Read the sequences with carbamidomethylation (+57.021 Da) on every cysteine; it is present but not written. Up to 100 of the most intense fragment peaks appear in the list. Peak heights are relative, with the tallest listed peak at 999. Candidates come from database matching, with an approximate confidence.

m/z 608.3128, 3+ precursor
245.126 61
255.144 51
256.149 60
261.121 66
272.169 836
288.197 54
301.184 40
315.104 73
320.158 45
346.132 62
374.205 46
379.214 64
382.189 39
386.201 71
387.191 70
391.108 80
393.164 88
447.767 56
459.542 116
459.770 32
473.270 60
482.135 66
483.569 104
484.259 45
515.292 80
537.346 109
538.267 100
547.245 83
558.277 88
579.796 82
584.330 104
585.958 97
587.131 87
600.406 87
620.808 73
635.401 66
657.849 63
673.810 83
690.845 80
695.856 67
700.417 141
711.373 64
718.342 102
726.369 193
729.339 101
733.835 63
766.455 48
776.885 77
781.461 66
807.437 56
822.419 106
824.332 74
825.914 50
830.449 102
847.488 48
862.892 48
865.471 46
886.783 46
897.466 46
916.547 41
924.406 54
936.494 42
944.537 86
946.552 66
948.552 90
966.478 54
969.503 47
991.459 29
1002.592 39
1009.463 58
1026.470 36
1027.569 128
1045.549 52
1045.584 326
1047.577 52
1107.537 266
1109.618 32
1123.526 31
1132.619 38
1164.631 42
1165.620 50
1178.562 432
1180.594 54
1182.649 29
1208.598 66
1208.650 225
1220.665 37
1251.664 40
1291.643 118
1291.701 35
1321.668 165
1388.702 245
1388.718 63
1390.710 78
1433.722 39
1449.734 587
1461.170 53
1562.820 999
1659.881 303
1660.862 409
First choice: YPLAVRPFYTMPDPR
How sure: 90%
Lower-ranked matches: YPLAVRPFTYMPDPR 10%
Formula: C86H127N21O21S
Theoretical neutral mass: 1821.9236 Da
Intensity explained: 36%
Bond coverage: 10 of 14
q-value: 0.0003
Source protein: Aspartate--tRNA ligase, cytoplasmic (Dars1, Q922B2)
Position in protein: 394-408
Measured neutral mass: 1821.917 Da
Matched peaks, assuming the first:
m/z 255.144: y2-NH3
m/z 261.121: b2
m/z 272.169: y2
m/z 374.205: b3
m/z 387.191: y3
m/z 484.259: y4
m/z 700.417: b6
m/z 830.449: y14^2+
m/z 916.547: a8
m/z 944.537: b8
m/z 1009.463: y8-NH3
m/z 1026.470: y8
m/z 1123.526: y9
m/z 1208.650: b10
m/z 1321.668: b11-H2O
m/z 1449.734: y12
m/z 1562.820: y13
m/z 1659.881: y14

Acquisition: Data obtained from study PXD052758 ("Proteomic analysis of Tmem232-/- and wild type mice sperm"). Taxonomy: Mus musculus. Conditions of this sample: material: sperm from caudal epididymis; time: 8 weeks old; multiplexed genotypes: Tmem232 knockout and wild type. Proteins were subjected to digestion with trypsin. Note that the instrument was timsTOF Pro. The peak lists were processed by MaxQuant, which moves fragments of known charge to their 1+ m/z.